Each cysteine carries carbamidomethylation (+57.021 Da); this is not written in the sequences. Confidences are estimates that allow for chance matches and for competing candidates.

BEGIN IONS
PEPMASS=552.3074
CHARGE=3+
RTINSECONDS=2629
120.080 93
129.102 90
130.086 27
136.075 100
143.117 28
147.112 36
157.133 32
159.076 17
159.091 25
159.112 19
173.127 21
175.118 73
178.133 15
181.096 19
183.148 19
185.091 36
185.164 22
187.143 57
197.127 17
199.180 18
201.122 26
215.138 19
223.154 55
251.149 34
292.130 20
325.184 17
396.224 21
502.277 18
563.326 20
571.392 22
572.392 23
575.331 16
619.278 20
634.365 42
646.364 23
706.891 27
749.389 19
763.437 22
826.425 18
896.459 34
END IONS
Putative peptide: HIPLNAIFDAPYKR, almost certain
Calculated monoisotopic mass: 1653.8991 Da | Error: +0.8 ppm | Explained intensity: 43% | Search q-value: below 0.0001 | Protein's organism: Phaeodactylum tricornutum | Neutral mass: 1653.900 Da | Stretches of unproven order: H1-I2, P3-N5, P11-K13
Labelled peaks: 175.118 y1 | 563.326 y4 | 634.365 y5 | 749.389 y6 | 896.459 y7 | 251.149 b2 | 575.331 b5 | 646.364 b6 | 223.154 a2 | 325.184 internal PLN | 396.224 internal PLNA | 120.080 immonium F | 136.075 immonium Y

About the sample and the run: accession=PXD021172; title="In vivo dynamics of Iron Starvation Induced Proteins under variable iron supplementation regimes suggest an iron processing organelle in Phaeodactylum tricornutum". The biological material was derived from Phaeodactylum tricornutum. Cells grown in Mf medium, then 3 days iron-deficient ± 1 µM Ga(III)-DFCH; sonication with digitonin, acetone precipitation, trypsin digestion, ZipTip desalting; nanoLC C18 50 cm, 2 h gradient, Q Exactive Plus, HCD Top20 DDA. Experimental condition: material: cells. The digest was prepared with trypsin. Measured on Q Exactive Plus.